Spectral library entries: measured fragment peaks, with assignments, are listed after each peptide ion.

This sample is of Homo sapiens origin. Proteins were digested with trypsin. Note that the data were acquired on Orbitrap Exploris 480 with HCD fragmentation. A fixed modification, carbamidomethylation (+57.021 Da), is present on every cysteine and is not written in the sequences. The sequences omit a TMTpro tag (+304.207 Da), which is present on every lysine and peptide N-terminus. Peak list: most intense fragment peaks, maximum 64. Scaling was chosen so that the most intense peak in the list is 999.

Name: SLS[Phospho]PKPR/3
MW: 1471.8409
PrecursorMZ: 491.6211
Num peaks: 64
112.09 67 imm R-NH3
140.08 54
175.12 142 y1
212.14 56
230.17 78
255.15 209 y2-NH3
272.17 370 y2
305.21 106 intact tag
322.21 124
388.29 97
392.25 154 b1
401.27 556 y4^2+
458.63 60
458.96 999 parent-H3PO4^3+
461.30 76
464.97 384
505.33 68 b2
530.36 61
538.36 81
552.36 296 b5-H3PO4^2+
561.36 93
573.36 76
574.35 511 b3-H3PO4
592.36 105
598.86 87
601.37 58
601.87 73
607.37 322
607.87 604
609.88 354
610.38 483
616.38 104
616.88 193
618.38 92
619.39 131
640.39 77
641.39 145
643.40 54
644.40 75
645.40 83
646.41 100
688.43 85
801.53 58 y4
1035.58 52
1036.58 55
1037.58 57
1052.60 206
1054.60 408
1056.60 130
1058.62 101
1060.62 205
1062.63 213
1064.64 265
1066.63 266
1072.61 64
1080.61 51
1081.60 55
1082.61 52
1083.60 102
1084.64 56
1088.61 57
1090.62 50
1092.63 59
1094.63 53
Confidence in the match: 0.99